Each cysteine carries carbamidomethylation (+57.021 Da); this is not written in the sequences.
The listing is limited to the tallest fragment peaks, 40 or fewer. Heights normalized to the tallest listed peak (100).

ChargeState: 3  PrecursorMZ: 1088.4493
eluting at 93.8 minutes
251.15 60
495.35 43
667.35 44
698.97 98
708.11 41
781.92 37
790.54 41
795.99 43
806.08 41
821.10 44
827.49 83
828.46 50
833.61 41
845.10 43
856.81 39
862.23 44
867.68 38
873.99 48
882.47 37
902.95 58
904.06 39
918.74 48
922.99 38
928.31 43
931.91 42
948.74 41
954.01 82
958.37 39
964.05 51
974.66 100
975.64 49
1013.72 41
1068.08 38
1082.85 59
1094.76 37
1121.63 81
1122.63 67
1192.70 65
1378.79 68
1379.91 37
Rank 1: DSGGLCDQDM[+15.9949]ATM[+15.9949]ISAAEGEAFFCATGSFGK
Assignment confidence: 0.90
Also possible: none close
Modified residues: oxidation on M10 and oxidation on M13
Mass error: +1.9 ppm
Share of listed intensity explained: 39%
Cleavages seen: 8 of 30
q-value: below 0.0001
From protein: Micronemal protein 15 (MIC15, Q1PA41)
Location: 2646-2676
Organism: Toxoplasma gondii
Order not shown by the fragments: D1-Q8, D9-E18, G19-E20, A25-T26, G27-K31
Fragment ions:
251.15 60 <?>
495.35 43 <y5>
667.35 44 <y7>
698.97 98 <?>
708.11 41 <?>
781.92 37 <?>
790.54 41 <?>
795.99 43 <?>
806.08 41 <?>
821.10 44 <?>
827.49 83 <y8>
828.46 50 <y8 iso1>
833.61 41 <b8>
845.10 43 <?>
856.81 39 <?>
862.23 44 <?>
867.68 38 <?>
873.99 48 <?>
882.47 37 <?>
902.95 58 <?>
904.06 39 <?>
918.74 48 <?>
922.99 38 <?>
928.31 43 <?>
931.91 42 <?>
948.74 41 <?>
954.01 82 <?>
958.37 39 <?>
964.05 51 <?>
974.66 100 <y9>
975.64 49 <y9 iso1>
1013.72 41 <?>
1068.08 38 <?>
1082.85 59 <parent-H2O(3+)>
1094.76 37 <?>
1121.63 81 <y10>
1122.63 67 <y10 iso1>
1192.70 65 <y11>
1378.79 68 <y13>
1379.91 37 <y13 iso1>

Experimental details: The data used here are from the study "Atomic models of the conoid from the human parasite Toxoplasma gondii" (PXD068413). Sample from Toxoplasma gondii. Protein cleavage by trypsin. The instrument in this experiment was Orbitrap Eclipse. Fragment tolerance: 0.5 m/z.